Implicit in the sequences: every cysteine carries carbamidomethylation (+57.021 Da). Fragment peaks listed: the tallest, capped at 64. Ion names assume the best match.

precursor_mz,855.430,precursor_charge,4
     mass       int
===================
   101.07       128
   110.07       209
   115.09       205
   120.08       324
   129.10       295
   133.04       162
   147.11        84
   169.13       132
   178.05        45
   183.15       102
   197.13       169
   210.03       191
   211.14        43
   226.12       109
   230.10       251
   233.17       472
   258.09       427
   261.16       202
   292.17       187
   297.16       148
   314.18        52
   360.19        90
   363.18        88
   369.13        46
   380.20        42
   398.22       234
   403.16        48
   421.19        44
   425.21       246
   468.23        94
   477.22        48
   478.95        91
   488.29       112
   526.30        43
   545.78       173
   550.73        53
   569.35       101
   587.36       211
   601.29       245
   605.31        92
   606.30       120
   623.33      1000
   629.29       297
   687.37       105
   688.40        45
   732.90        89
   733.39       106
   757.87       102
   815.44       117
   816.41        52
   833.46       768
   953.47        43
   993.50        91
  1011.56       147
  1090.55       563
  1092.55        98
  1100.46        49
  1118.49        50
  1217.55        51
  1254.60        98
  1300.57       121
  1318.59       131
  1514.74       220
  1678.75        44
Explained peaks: y1 at 147.11, y3 at 398.22, y5 at 623.33, y7 at 833.46, y8 at 993.50, y9 at 1090.55, y9^2+ at 545.78, b2 at 261.16, b3 at 421.19, b5 at 629.29, b10 at 1118.49, b11 at 1217.55, b12 at 1318.59, b14 at 1514.74, b14^2+ at 757.87, y1-H2O at 129.10, y5-NH3 at 606.30, y6-NH3^2+ at 360.19, y10-NH3^2+ at 601.29, b10-H2O at 1100.46, b10-H2O^2+ at 550.73, b12-CH4SO at 1254.60, b12-H2O at 1300.57, b21-NH3^2+ at 1092.55, a2 at 233.17, internal PV-CO at 169.13, internal PL-CO at 183.15, internal PV at 197.13, internal PL at 211.14, internal QP at 226.12, internal PC-CO at 230.10, internal PC at 258.09, internal YK at 292.17, internal AQP at 297.16, internal PQH at 363.18, internal PASM[Oxidation] at 403.16, internal PAGAQ at 425.21, internal PCPL at 468.23, internal PVYK at 488.29, internal PVYKV at 587.36, Q immonium at 101.07, H immonium at 110.07, F immonium at 120.08, C(cam) immonium at 133.04
Possible identities: {"FICAHPASM[Oxidation]SVTPVYKVPAGAQPCPLPQHNK": "90%"}
PTMs: oxidation on M9; Elemental formula: C152H236N42O42S3; Monoisotopic mass: 3417.6784 Da; Bonds covered: 13 of 30; Protein's organism: Homo sapiens

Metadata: organism=Homo sapiens. Proteins were proteolysed with trypsin. Fragmentation was done with HCD.